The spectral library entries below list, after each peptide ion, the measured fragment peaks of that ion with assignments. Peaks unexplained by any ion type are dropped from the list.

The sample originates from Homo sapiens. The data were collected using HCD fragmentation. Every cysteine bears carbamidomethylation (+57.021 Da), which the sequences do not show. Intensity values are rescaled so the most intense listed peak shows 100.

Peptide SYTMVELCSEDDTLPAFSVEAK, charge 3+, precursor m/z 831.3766
102.0555 6 E immonium
120.0811 7 F immonium
129.1025 6 y1-H2O
130.0860 4 y1-NH3
133.0429 3 C(cam) immonium
136.0760 7 Y immonium
141.1021 7 int PA-CO
147.1131 8 y1
169.0972 10 int PA
199.0706 4 int SE-H2O
201.1230 5 y2-NH3
215.1387 7 int TL
217.0816 4 int SE
218.1498 6 y2
223.1079 13 a2
229.1171 5 int VE
243.1335 5 int EL
245.0767 9 int ED
251.1028 9 b2
316.1638 4 int PAF
330.1647 3 y3-NH3
334.1398 10 b3-H2O
347.1913 5 y3
352.1501 12 b3
424.7293 34 y8++
446.2604 4 y4
461.2056 5 int TMVE
465.1818 8 b4-H2O
483.1880 5 b4
533.2930 6 y5
564.2454 5 b5-H2O
582.2568 7 b5
631.3048 7 int PAFSVE
680.3633 16 y6
693.2904 5 b6-H2O
702.3387 4 y13-H2O++
711.3009 4 b6
751.4026 8 y7
806.3735 5 b7-H2O
824.3783 3 b7
848.4510 100 y8
961.5320 6 y9
P(correct): 0.99

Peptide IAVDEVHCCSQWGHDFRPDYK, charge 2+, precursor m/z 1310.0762
110.0713 16 H immonium
185.1284 6 b2
245.0760 5 int DE
310.1761 12 y2
344.1452 15 int VDE
415.1822 13 int AVDE
504.2423 5 y4-H2O
516.2544 19 int DFRP
522.2559 22 y4
528.2596 21 b5
627.3407 5 b6
678.3552 11 y5
736.3961 12 a7
764.3929 28 b7
807.4008 4 y6-H2O
825.4250 100 y6
924.4251 18 b8
940.4512 20 y7
988.4035 7 y15-NH3++
996.9120 33 y15++
1046.4508 19 y16++
1049.4468 7 b17++
1084.4523 6 b9
1102.4572 6 y17-NH3++
1110.9619 6 y17++
1134.5281 26 y9
1146.9800 11 b19-NH3++
1155.4908 57 b19++
1168.4694 7 y18++
1281.5457 6 b11-H2O
1299.5398 13 b11
1301.0667 14 precursor-H2O++
1301.5756 39 precursor-NH3++
1320.6133 22 y10
1485.6040 10 b12
1486.5946 11 b12 isotope
1535.7107 6 y12
1695.7296 6 y13
1794.7288 27 b15
P(correct): 0.99